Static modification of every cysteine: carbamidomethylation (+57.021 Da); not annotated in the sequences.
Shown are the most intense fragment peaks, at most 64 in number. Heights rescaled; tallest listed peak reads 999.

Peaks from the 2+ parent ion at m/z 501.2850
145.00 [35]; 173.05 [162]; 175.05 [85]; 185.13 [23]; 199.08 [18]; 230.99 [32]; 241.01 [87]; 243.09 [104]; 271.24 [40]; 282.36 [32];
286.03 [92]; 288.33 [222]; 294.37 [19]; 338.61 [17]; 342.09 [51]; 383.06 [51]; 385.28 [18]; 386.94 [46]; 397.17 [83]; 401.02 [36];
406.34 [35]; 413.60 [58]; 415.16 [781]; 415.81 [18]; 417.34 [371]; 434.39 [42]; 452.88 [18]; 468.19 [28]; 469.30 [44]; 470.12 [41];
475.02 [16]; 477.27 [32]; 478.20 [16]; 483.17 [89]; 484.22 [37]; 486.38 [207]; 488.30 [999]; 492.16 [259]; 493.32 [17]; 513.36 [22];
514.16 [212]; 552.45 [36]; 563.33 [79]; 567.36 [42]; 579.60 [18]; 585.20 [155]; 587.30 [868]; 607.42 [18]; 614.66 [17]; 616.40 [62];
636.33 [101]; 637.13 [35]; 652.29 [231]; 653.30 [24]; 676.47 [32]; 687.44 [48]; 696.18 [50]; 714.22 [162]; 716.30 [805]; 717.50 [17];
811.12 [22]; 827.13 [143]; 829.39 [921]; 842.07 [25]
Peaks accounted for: y(1) = 175.05 | y(2) = 288.33 | y(3) = 417.34 | y(4) = 488.30 | y(5) = 587.30 | y(6) = 716.30 | y(7) = 829.39 | b(2) = 173.05 | b(3) = 286.03 | b(4) = 415.16 | b(5) = 514.16 | b(6) = 585.20 | b(7) = 714.22 | y(2)-NH3 = 271.24 | b(4)-H2O = 397.17 | b(6)-H2O = 567.36 | b(7)-H2O = 696.18 | a(2) = 145.00 | parent-H2O++ = 492.16 | y(6) M+1 = 717.50
Top candidate: TALEVAEIR
Assignment confidence: firm
Modified residues: none
Formula: C43H76N12O15
Mass error: +0.1 ppm
Intensity explained: 75%
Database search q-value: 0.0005
Neutral mass: 1000.555 Da
Order not fixed by the main ion series: T1-A2

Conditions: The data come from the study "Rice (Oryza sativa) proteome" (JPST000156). Origin (species): Oryza sativa. Sample details: material: undifferentiated cultured cells; extract: tryptic digest; fraction: SCX fraction 2. Peptides were generated by digestion with trypsin. Data were collected on LTQ Orbitrap. Fragments were measured at unit resolution, so match them within 0.5 m/z.